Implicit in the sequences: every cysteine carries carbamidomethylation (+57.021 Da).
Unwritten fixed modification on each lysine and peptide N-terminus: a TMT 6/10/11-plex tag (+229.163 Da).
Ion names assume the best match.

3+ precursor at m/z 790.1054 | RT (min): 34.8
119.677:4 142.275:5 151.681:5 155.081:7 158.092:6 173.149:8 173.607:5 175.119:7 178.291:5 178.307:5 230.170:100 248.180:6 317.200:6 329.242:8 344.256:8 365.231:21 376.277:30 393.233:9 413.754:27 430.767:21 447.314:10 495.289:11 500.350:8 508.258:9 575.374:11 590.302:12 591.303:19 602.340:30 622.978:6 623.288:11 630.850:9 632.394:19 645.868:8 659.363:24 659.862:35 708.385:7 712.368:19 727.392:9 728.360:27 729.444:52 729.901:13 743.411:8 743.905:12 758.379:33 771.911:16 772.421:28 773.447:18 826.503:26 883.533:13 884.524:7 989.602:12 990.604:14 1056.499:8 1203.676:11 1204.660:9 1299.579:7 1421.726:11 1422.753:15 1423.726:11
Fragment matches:
ion	m/z
y1 +K	376.277
y2 +A	447.314
y4 +GA	575.374
y5 +G	632.394
y6 +P	729.444
y6++	365.231
y7 +P	826.503
y7++	413.754
y8 +G	883.533
b1 +S	317.200
b4++ +AKD	430.767
b5++ +E	495.289
b7 +VD	1203.676
b7++	602.340
b8++ +G	630.850
b9++ +G	659.363
b11++ +PA	743.411
b12++ +G	771.911
whole tag	230.170
b9++ 13C	659.862
Ranked matches:
1. SAKDEVDGGPAGPPGGAAK: 0.99
PTMs: only the fixed ones
Formula: C94[13C]12H173N24[15N]3O33
Theoretical neutral mass: 2367.3003 Da
Precursor error: -2.5 ppm
Bonds covered: 13 of 18
Protein's organism: Mus musculus
Cleavage: one end was not made by the enzyme
Residues whose order the peaks leave open: A2-D4, V6-D7, P10-A11, G16-A17

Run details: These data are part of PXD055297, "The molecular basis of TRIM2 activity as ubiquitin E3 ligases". Species in the dataset: Homo sapiens and Mus musculus. The sample: method: TMT isobaric labelling, high pH reversed-phase fractionation, nanoLC-MS/MS DDA; fraction: fraction 10. Protein cleavage by trypsin. Precursor fragmentation: HCD.